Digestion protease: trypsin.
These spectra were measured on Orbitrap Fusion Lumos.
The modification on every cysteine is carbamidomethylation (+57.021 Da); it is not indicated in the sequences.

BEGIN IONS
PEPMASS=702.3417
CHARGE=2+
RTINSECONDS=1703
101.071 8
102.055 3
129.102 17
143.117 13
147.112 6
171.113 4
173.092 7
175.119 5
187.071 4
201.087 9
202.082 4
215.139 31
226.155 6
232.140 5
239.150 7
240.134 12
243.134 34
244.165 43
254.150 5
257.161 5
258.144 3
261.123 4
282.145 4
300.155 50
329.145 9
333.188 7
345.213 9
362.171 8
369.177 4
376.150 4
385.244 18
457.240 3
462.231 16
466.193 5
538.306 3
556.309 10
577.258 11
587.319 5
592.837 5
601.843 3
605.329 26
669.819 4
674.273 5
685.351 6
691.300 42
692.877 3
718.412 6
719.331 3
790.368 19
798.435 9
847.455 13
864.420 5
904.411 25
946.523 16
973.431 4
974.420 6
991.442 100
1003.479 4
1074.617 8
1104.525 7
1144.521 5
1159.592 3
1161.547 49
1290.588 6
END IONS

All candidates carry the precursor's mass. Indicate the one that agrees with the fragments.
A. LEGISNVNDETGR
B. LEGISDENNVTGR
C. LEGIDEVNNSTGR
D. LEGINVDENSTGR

A, namely LEGISNVNDETGR. How many b and y ions match? 14 for A, 10 for B, 9 for C and 9 for D.

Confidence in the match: 0.99
Peak identities:
mz,ion
175.119,y1+
232.140,y2+
333.188,y3+
462.231,y4+
577.258,y5+
691.300,y6+
790.368,y7+
904.411,y8+
991.442,y9+
1104.525,y10+
1161.547,y11+
1290.588,y12+
243.134,b2+
300.155,b3+
674.273,y6-NH3+
973.431,y9-H2O+
974.420,y9-NH3+
1144.521,y11-NH3+
282.145,b3-H2O+
215.139,a2+
143.117,int(GI-CO)
171.113,int(GI)
187.071,int(EG)
202.082,int(SN)
240.134,int(GIS-H2O)
258.144,int(GIS)
102.055,E immonium
Apparently also in the isolation window: AEQKVEIPYTPK (2+), giving y1+ 147.112, b2+ 201.087, y2+ 244.165, b3+ 329.145, y3+ 345.213, b4+ 457.240, b5+ 556.309, y5+ 605.329, b6+ 685.351, y6+ 718.412, b7+ 798.435, y7+ 847.455, y8+ 946.523, y9+ 1074.617, b10+ 1159.592